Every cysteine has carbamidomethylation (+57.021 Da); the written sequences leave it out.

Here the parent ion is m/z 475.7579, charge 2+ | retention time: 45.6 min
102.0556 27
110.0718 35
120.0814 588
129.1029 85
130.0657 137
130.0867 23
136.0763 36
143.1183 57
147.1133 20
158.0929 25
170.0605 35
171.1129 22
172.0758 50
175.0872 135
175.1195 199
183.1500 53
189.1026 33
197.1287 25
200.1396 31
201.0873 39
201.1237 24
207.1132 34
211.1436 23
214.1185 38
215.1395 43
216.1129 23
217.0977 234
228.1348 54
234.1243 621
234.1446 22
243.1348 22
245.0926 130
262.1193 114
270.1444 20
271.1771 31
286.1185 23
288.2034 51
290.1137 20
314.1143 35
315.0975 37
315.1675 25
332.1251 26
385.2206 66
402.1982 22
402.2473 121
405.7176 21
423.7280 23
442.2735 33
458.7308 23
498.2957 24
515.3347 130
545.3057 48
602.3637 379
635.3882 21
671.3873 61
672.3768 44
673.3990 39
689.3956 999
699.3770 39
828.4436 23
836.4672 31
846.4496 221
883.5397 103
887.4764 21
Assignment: NFSSLNLR
Probability correct: 99%
Monoisotopic mass: 949.4981 Da
Mass error: +3.3 ppm
Share of listed intensity explained: 64%
Bond coverage: 7 of 7
Neutral mass: 949.501 Da
Residues whose order the peaks leave open: none
Peak annotations: 120.0814 [imm(F)], 158.0929 [y1-NH3], 175.1195 [y1], 200.1396 [internal-LN-CO], 201.1237 [internal-SL], 228.1348 [internal-LN], 234.1243 [a2], 245.0926 [b2-NH3], 262.1193 [b2], 271.1771 [y2-NH3], 288.2034 [y2], 315.1675 [internal-SLN], 332.1251 [b3-NH3], 385.2206 [y3-NH3], 402.1982 [internal-SSLN], 402.2473 [y3], 515.3347 [y4], 602.3637 [y5], 671.3873 [y6-H2O], 689.3956 [y6], 836.4672 [y7]

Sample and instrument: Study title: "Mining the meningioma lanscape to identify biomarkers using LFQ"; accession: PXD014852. Sample species: Homo sapiens. Sample conditions: material: brain tumor tissue; clinical group: meningioma. Digestion was done with trypsin. Measured on Q Exactive (HCD).